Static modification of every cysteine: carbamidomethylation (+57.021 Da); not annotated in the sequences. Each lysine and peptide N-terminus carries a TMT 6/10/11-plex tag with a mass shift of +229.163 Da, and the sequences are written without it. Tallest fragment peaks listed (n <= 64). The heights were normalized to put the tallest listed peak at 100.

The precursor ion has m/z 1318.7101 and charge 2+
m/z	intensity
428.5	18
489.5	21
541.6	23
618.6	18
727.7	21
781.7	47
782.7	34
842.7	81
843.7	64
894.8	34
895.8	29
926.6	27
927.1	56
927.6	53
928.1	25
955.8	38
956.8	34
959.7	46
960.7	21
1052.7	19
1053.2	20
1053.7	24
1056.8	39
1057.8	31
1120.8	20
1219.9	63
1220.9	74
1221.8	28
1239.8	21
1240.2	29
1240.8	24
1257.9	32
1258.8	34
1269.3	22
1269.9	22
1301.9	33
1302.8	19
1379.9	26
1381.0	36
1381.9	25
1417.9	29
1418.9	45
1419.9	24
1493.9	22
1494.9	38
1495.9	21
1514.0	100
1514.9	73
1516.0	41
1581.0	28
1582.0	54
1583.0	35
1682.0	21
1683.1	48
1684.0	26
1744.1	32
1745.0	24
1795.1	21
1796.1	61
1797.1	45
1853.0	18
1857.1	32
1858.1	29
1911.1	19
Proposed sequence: VVLGEN(+0.98)LTSNCPEVIYEIK (very high, 98%)
PTMs: deamidation on N6
Calculated mass: 2635.4185 Da
Precursor error: -4.9 ppm
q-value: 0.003
Measured neutral mass: 2635.406 Da
Peak identities:
428.5	18	b(2)
489.5	21	y(2)
541.6	23	b(3)
618.6	18	y(3)
727.7	21	b(5)
781.7	47	y(4)
782.7	34	unknown
842.7	81	b(6)
843.7	64	unknown
894.8	34	y(5)
895.8	29	unknown
926.6	27	unknown
927.1	56	unknown
927.6	53	unknown
928.1	25	unknown
955.8	38	b(7)
956.8	34	unknown
959.7	46	unknown
960.7	21	unknown
1052.7	19	unknown
1053.2	20	unknown
1053.7	24	unknown
1056.8	39	b(8)
1057.8	31	b(8) iso1
1120.8	20	unknown
1219.9	63	y(8)
1220.9	74	unknown
1221.8	28	unknown
1239.8	21	b(10)-H2O
1240.2	29	unknown
1240.8	24	b(10)-NH3
1257.9	32	b(10)
1258.8	34	unknown
1269.3	22	unknown
1269.9	22	unknown
1301.9	33	unknown
1302.8	19	unknown
1379.9	26	y(9)
1381.0	36	unknown
1381.9	25	unknown
1417.9	29	b(11)
1418.9	45	unknown
1419.9	24	unknown
1493.9	22	y(10)
1494.9	38	unknown
1495.9	21	unknown
1514.0	100	unknown
1514.9	73	unknown
1516.0	41	unknown
1581.0	28	y(11)
1582.0	54	unknown
1583.0	35	unknown
1682.0	21	y(12)
1683.1	48	unknown
1684.0	26	unknown
1744.1	32	unknown
1745.0	24	unknown
1795.1	21	y(13)
1796.1	61	unknown
1797.1	45	unknown
1853.0	18	unknown
1857.1	32	unknown
1858.1	29	unknown
1911.1	19	unknown

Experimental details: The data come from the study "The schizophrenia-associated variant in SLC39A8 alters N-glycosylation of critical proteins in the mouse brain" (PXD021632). Sample details: organism: Mus musculus; material: cerebral cortex; time: adult; extract: N-glycopeptides (HILIC and multi-lectin enrichment, PNGase F deglycosylated); fraction: 8. Protease for the digest: trypsin. MS2 spectra: CID, acquired on Orbitrap Fusion Lumos. Fragment masses are of low resolution, good to about 0.5 m/z.